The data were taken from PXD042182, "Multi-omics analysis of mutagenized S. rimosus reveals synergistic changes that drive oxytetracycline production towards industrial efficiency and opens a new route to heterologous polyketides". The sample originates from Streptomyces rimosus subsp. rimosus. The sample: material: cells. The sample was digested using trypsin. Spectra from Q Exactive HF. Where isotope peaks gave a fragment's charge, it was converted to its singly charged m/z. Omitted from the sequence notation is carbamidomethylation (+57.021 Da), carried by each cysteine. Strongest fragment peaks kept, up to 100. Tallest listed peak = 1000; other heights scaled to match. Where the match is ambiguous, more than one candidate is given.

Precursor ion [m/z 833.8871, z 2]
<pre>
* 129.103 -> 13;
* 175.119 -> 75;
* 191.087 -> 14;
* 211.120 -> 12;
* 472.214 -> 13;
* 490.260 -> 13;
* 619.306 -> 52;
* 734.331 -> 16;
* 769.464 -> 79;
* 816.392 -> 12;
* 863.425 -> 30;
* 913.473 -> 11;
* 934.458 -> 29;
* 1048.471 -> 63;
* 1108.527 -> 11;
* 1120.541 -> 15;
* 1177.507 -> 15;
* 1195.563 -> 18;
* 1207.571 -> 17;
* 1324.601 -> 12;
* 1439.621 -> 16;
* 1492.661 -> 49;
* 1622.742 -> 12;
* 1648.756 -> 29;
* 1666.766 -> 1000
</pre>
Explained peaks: y1 +R = 175.12; y4 +VTD = 490.26; y5 +E = 619.31; y6 +D = 734.33; y10 = 1108.53; y11 +S = 1195.56; y12 +E = 1324.60; y13 +D = 1439.62; b4 = 472.21; b10 = 1048.47; b11 +E = 1177.51; b14 +VTD = 1492.66; b2-NH3 = 211.12; parent = 1666.77
Proposed peptide: ARDESGGFIDEVTDR, probability 99%
Chemical formula: C68H107N21O28 | Calculated monoisotopic mass: 1665.7594 Da | Error: +0.1 ppm | Bond coverage: 8 of 14 | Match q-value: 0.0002 | Observed mass: 1665.760 Da | Residues whose order the peaks leave open: A1-R2, G6-I9, V12-D14